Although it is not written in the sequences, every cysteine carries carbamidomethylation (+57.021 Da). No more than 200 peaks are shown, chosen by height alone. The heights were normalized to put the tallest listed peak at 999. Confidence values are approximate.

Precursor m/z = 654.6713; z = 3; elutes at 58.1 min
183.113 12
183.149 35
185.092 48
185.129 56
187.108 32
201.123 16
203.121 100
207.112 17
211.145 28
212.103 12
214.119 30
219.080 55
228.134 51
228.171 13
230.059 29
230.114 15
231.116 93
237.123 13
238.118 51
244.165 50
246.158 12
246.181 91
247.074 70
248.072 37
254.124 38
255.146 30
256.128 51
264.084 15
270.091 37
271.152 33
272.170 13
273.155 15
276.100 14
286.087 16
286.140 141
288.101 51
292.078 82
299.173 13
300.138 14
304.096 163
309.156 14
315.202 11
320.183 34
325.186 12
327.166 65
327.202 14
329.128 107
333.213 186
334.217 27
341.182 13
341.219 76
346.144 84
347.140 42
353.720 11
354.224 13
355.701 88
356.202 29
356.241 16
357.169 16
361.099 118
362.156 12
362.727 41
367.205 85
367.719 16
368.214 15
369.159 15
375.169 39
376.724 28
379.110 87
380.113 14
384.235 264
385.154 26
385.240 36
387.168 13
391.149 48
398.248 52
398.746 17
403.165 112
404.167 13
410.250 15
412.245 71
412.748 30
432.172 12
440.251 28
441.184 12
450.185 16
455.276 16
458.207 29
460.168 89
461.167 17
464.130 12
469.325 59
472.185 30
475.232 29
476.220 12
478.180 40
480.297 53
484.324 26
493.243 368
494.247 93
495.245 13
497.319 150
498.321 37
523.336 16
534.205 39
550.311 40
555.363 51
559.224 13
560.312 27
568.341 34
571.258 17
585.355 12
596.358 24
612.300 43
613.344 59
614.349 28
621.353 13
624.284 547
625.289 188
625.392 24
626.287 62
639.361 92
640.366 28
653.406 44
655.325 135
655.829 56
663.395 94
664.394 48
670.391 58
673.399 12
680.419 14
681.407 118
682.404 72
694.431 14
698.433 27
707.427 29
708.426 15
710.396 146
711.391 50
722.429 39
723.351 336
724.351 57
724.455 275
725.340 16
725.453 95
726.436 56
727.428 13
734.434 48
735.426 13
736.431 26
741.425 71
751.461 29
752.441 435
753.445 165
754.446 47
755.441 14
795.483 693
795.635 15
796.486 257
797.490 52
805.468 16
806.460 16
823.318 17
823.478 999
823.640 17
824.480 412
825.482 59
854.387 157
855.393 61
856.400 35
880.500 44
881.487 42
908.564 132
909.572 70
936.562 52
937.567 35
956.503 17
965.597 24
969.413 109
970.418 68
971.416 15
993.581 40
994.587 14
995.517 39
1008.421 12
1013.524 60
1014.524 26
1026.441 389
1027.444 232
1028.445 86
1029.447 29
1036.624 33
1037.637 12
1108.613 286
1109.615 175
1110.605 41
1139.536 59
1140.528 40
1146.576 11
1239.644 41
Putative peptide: LNRLPSAALGDMVMCSVK
Match probability: 99%
Mods: only the fixed ones
Molecular formula: C82H144N24O25S3
Calculated mass: 1960.9897 Da
Error: +1.2 ppm
Explained intensity: 75%
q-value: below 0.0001
Source protein: Putative 60S ribosomal protein L23 (LMXM_34_3790, E9B6Q7)
Protein positions: 48-65
Species: Leishmania mexicana
Precursor neutral mass: 1960.992 Da
Residues the ladder does not order: L1-N2, P5-S6, V17-K18
Peak labels:
- internal-LP-CO, 183.149
- internal-PS, 185.092
- internal-AL, 185.129
- internal-SV, 187.108
- internal-MV-CO, 203.121
- internal-LP, 211.145
- internal-SAA-H2O, 212.103
- internal-DM-CO, 219.080
- b2, 228.134
- y2-H2O, 228.171
- internal-CS-H2O, 230.059
- internal-SAA, 230.114
- internal-MV, 231.116
- y4-H2O^2+, 238.118
- y2, 246.181
- internal-DM, 247.074
- internal-CS, 248.072
- internal-PSA, 256.128
- internal-MC-CO, 264.084
- internal-NR, 271.152
- internal-LGD, 286.140
- internal-MC, 292.078
- internal-GDM, 304.096
- y3-H2O, 315.202
- internal-PSAA, 327.166
- internal-CSV-H2O, 329.128
- y3, 333.213
- y3 isotope, 334.217
- internal-DMV, 346.144
- internal-CSV, 347.140
- a3, 356.241
- internal-MCS-H2O, 361.099
- internal-MVM, 362.156
- b3-NH3, 367.205
- b7-H2O^2+, 367.719
- b7-NH3^2+, 368.214
- b7^2+, 376.724
- internal-MCS, 379.110
- internal-MCS isotope, 380.113
- b3, 384.235
- b3 isotope, 385.240
- internal-VMC, 391.149
- internal-GDMV, 403.165
- internal-GDMV isotope, 404.167
- b8^2+, 412.245
- b8^2+ isotope, 412.748
- internal-PSAAL, 440.251
- a4, 469.325
- y4-H2O, 475.232
- y4-NH3, 476.220
- internal-VMCS, 478.180
- b4-NH3, 480.297
- y4, 493.243
- y4 isotope, 494.247
- b4, 497.319
- b4 isotope, 498.321
- y5, 624.284
- y5 isotope, 625.289
- y5 2nd isotope, 626.287
- a6, 653.406
- b6-H2O, 663.395
- b6-H2O isotope, 664.394
- b6, 681.407
- b6 isotope, 682.404
- y6, 723.351
- y6 isotope, 724.351
- b7-H2O, 734.434
- b7, 752.441
- b7 isotope, 753.445
- b7 2nd isotope, 754.446
- a8, 795.483
- a8 isotope, 796.486
- a8 2nd isotope, 797.490
- b8-H2O, 805.468
- b8, 823.478
- b8 isotope, 824.480
- b8 2nd isotope, 825.482
- y7, 854.387
- y7 isotope, 855.393
- y7 2nd isotope, 856.400
- a9, 908.564
- a9 isotope, 909.572
- b9, 936.562
- b9 isotope, 937.567
- y8, 969.413
- y8 isotope, 970.418
- y8 2nd isotope, 971.416
- b10, 993.581
- b10 isotope, 994.587
- y9-H2O, 1008.421
- y9, 1026.441
- y9 isotope, 1027.444
- y9 2nd isotope, 1028.445
- y9 3rd isotope, 1029.447
- b11, 1108.613
- b11 isotope, 1109.615
- b12, 1239.644

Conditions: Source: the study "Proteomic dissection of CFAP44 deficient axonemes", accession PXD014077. Origin (species): Leishmania mexicana MHOM/GT/2001/U1103. Protease for the digest: trypsin. Instrument and fragmentation method: Q Exactive, HCD.